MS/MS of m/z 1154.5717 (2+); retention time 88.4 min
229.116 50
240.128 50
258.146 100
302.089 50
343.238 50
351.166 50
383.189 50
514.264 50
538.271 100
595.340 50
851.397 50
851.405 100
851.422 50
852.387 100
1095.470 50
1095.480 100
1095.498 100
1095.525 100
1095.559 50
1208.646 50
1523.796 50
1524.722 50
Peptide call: GVTILEGDAEDLPFPTDTFDR
Reliability: about even, 60%
Next best: something unlisted [about even, 40%]
Matched peaks:
258.146,b3
538.271,y4
595.340,b6-H2O
851.397,y7
1095.498,y9

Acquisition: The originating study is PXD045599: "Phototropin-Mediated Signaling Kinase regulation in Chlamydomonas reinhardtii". The sample is from Chlamydomonas reinhardtii. Protease used: trypsin. Mass spectrometer: TripleTOF 5600.